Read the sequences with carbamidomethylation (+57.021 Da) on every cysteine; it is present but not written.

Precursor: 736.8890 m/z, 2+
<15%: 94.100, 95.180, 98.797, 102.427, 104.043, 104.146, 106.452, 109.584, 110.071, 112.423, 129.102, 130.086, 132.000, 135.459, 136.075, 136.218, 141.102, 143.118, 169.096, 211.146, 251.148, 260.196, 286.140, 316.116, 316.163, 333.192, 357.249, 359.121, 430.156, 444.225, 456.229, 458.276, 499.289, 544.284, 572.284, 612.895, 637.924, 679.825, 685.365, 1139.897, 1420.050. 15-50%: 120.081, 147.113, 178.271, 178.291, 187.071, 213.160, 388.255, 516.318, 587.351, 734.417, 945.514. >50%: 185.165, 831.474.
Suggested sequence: LVADENPFAQGALK, confident, 99%
PTMs: none
Error: -2.5 ppm
Intensity explained: 66%
From protein: Gelsolin (GSN, P06396)
Cleavage: one end was not made by the enzyme
Order taken from the database: L1-V2, A3-E5, G11-A12
Annotated peaks: imm. F = 120.08; y1-H2O = 129.10; y1-NH3 = 130.09; y1 = 147.11; a2 = 185.17; internal AD = 187.07; b2 = 213.16; y2 = 260.20; internal VAD = 286.14; internal ADE = 316.12; internal PFA = 316.16; internal DEN = 359.12; y4 = 388.26; internal ADEN = 430.16; internal PFAQ = 444.23; y5-NH3 = 499.29; y5 = 516.32; internal PFAQGA = 572.28; y6 = 587.35; y7 = 734.42; y8 = 831.47; y9 = 945.51

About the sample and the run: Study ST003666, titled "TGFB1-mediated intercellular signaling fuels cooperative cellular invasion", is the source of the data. Material from Homo sapiens was analysed. Recorded for this sample: material: conditioned medium; strain: leader subpopulation. Cleavage enzyme: trypsin. Instrument: Thermo Orbitrap Fusion Lumos Tribrid (fragmentation by HCD).